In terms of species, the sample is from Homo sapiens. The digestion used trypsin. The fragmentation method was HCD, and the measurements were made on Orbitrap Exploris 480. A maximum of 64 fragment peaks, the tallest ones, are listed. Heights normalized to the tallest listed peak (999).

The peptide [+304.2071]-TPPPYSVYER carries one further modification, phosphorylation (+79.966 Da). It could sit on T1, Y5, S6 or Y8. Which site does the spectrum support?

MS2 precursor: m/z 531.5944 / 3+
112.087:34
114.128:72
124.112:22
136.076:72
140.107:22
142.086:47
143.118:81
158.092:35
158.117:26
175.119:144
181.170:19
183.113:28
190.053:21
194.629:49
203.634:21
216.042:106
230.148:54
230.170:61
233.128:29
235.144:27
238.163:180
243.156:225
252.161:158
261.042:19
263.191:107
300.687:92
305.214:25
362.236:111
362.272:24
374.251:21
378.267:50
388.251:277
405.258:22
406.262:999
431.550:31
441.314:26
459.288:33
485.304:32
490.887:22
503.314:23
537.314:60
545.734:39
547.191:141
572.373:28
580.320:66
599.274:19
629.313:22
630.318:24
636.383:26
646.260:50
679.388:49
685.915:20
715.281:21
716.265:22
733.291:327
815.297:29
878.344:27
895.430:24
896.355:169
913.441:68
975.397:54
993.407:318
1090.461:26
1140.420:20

Evidence: y3+ at 547.191 and y4+ at 646.260. Fits Y8. Does not fit S6. Ion(s) y3+ at 547.191, y4+ at 646.260 and y5+ at 733.291: match for Y8, no match for Y5. The ion evidence from b1+ at 406.262, y5+ at 733.291 and y7+ at 993.407 matches a modified Y8 and not a modification on T1. The site is Y8: [+304.2071]-TPPPYSVY[+79.9663]ER.

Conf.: secure, 99%
Annotation: 112.09 is immonium R-NH3; 136.08 is immonium Y; 158.09 is y1-NH3+; 175.12 is y1+; 216.04 is immonium Y(ph); 305.21 is tag ion; 378.27 is a1+; 406.26 is b1+; 485.30 is b2-H2O+; 503.31 is b2+; 545.73 is y8++; 547.19 is y3+; 572.37 is a3+; 646.26 is y4+; 715.28 is y5-H2O+; 716.27 is y5-NH3+; 733.29 is y5+; 878.34 is y6-H2O+; 896.36 is y6+; 975.40 is y7-H2O+; 993.41 is y7+; 1090.46 is y8+